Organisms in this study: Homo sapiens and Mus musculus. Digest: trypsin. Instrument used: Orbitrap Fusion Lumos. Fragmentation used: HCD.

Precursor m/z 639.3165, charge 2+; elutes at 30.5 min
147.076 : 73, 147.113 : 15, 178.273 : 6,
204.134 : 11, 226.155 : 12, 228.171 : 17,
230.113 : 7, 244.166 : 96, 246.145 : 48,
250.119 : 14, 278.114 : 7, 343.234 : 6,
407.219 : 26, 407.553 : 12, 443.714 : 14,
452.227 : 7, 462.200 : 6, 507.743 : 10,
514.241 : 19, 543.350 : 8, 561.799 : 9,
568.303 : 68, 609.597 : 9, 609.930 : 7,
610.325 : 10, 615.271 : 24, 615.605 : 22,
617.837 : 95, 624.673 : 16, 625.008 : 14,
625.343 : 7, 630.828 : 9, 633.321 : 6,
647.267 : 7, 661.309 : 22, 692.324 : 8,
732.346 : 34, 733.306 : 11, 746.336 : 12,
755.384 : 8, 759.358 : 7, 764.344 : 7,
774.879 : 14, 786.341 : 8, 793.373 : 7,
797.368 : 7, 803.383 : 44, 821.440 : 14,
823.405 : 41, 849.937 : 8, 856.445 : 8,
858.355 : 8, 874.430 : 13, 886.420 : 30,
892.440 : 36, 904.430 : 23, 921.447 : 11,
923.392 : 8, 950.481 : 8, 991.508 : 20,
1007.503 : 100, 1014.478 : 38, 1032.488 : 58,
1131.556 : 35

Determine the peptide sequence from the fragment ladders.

The neutral mass is 1276.618 Da for the 2+ precursor at m/z 639.3165.

Reading from the N-terminal end, the b series starts at a proton (1.007):
b2 278.114: +277.107 = a gap that fits N + Y (order open)
b4 514.241: +236.127 = a gap that fits H + V (order open)
b5 661.309: +147.068 = F
b6 732.346: +71.037 = A
b7 803.383: +71.037 = A
b8 904.430: +101.047 = T
b9 1032.488: +128.058 = Q
b10 1131.556: +99.068 = V
Remaining mass between the last b ion and MH+ - H2O: 128.06 = Q

Partial sequence: {277.107}{236.127}FAATQVQ.

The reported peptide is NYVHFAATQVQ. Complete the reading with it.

Gap 277.107 -> NY (277.106)
Gap 236.127 -> VH (236.127)
Whole peptide: calculated 1276.620 Da, measured 1276.618.

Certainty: 99%
What each peak is: y1 (147.08), y2 (246.15), a2 (250.12), b2 (278.11), b8-H2O++ (443.71), b9-H2O++ (507.74), b4 (514.24), b5 (661.31), b6 (732.35), b7 (803.38), b8-H2O (886.42), b8 (904.43), b9-H2O (1014.48), b9 (1032.49), b10 (1131.56)